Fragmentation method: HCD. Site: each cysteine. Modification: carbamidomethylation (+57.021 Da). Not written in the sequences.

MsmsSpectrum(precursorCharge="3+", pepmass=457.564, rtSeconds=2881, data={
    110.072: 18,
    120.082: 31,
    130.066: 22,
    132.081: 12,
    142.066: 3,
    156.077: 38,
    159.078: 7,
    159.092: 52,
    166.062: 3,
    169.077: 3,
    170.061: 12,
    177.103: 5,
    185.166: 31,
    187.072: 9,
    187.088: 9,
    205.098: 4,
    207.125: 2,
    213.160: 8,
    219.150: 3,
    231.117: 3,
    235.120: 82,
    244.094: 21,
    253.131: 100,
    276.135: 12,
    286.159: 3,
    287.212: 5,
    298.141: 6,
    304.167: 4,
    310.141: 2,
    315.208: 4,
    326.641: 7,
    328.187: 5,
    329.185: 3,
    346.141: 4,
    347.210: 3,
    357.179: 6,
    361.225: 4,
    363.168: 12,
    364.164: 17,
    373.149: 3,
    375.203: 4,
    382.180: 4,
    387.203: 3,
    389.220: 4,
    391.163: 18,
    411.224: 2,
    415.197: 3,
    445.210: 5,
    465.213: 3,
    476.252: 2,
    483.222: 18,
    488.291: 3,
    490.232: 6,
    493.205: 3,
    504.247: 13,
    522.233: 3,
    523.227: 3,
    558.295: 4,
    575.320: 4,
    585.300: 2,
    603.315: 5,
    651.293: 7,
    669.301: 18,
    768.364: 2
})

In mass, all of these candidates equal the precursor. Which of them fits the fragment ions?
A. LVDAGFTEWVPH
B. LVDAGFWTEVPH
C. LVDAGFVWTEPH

Answer: C (LVDAGFVWTEPH). Ion matches (b and y): 6 for A, 6 for B and 8 for C.

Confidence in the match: near certain, 99%
Peak annotations:
m/z 110.072: H immonium
m/z 120.082: F immonium
m/z 156.077: y1
m/z 159.078: DA-CO internal
m/z 159.092: W immonium
m/z 177.103: GF-CO internal
m/z 185.166: a2
m/z 187.072: DA internal
m/z 205.098: GF internal
m/z 213.160: b2
m/z 235.120: y2-H2O
m/z 244.094: DAG internal
m/z 253.131: y2
m/z 276.135: AGF internal
m/z 304.167: GFV internal
m/z 328.187: b3
m/z 364.164: y3-H2O
m/z 375.203: AGFV internal
m/z 387.203: VWT internal
m/z 391.163: DAGF internal
m/z 465.213: y4-H2O
m/z 483.222: y4
m/z 575.320: a6
m/z 585.300: b6-H2O
m/z 603.315: b6
m/z 651.293: y5-H2O
m/z 669.301: y5
m/z 768.364: y6